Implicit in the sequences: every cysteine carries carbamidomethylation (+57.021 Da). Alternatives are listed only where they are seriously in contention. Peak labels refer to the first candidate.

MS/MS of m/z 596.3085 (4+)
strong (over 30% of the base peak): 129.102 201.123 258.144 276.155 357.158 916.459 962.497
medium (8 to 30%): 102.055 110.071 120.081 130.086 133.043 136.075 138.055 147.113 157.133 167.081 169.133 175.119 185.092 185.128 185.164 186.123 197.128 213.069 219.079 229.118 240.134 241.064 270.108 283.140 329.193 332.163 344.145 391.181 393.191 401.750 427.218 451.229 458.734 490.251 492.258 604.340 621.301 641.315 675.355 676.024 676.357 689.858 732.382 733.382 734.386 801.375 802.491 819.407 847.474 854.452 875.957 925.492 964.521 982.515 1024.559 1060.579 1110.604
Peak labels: 147.113 (y1) | 276.155 (y2) | 391.181 (y3) | 490.251 (y4) | 732.382 (y6) | 819.407 (y7) | 916.459 (y8) | 458.734 (y8++) | 676.024 (y19+++) | 357.158 (b3) | 129.102 (y1-H2O) | 130.086 (y1-NH3) | 258.144 (y2-H2O) | 133.043 (a1) | 344.145 (EVD internal) | 427.218 (PSLE internal) | 641.315 (PSLEVD internal) | 102.055 (Imm-E) | 676.357 (y19+++ 13C)
Proposed peptide: CPVAAIRPAMVDGKPSLEVDEK
ID confidence: 90%
PTMs: only the fixed ones; Formula: C102H172N28O33S2; Monoisotopic mass: 2381.2083 Da; Error: -1.4 ppm; Precursor neutral mass: 2381.205 Da; Order not fixed by the main ion series: C1-V3, A4-K14, L17-E18

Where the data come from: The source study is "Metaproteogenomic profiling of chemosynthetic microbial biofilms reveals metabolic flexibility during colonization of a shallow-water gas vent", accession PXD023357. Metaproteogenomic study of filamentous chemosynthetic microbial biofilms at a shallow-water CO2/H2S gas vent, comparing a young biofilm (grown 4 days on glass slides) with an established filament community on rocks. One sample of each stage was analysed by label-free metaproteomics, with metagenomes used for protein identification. Sample details: organism: microbial mat metagenome (Epsilon- and Gammaproteobacteria); material: filamentous microbial biofilm; setting: shallow-water marine gas vent, about 3 m depth; extract: total protein, Laemmli buffer and urea, in-gel trypsin digest; method: label-free nanoLC-MS/MS, C18, Q Exactive HF, data-dependent acquisition. enzyme=trypsin.